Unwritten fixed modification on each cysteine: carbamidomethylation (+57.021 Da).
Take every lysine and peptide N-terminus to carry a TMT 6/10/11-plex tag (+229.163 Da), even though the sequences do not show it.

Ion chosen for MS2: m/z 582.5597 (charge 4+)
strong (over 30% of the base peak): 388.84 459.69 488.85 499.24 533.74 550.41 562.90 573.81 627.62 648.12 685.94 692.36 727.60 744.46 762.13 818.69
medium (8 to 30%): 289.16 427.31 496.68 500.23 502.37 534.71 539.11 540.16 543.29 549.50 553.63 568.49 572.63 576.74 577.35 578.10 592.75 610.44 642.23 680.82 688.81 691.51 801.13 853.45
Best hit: AHRLS(+79.97)AEERDQLLPNLR
Reliability: 0.99
Molecular formula: C93[13C]4H165N31[15N]O32P
Theoretical neutral mass: 2326.2110 Da
Precursor mass error: -0.6 ppm
Explained intensity: 47%
Backbone bonds with an ion: 6 of 16
From protein: Pterin-4-alpha-carbinolamine dehydratase (PCBD1, P61457)
Protein positions: 5-21
Taxon: Homo sapiens
Stretches of unproven order: A1-S5, R9-D10, Q11-L13, P14-R17
Identified fragments: 627.62 y10++ | 692.36 y11++ | 499.24 y4 | 562.90 y9++ | 488.85 b7-H3PO4++ | 727.60 y12++ | 388.84 b5-H3PO4++ | 818.69 y14-H3PO4++ | 762.13 y13-H3PO4++ | 427.31 y7++ | 577.35 b3-NH3 | 500.23 y4 iso1 | 680.82 b9++ or b15+++ | 853.45 y7 | 688.81 b10-H3PO4++

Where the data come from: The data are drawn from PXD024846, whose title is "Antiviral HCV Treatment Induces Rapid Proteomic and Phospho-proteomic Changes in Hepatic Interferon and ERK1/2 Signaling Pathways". The sample comes from Homo sapiens. The study asks how the liver proteome and phosphoproteome change when chronic hepatitis C is treated with direct-acting antivirals. Paired liver biopsies from 8 patients, taken before and immediately after treatment, were TMT-labelled and analysed for global proteins and phosphopeptides. Sample conditions: material: liver biopsy; clinical group: chronic hepatitis C virus infection; treatment: before and after direct-acting antiviral therapy mixed in TMT plex. Which instrument? Orbitrap Fusion. Fragment masses are of low resolution, good to about 0.5 m/z.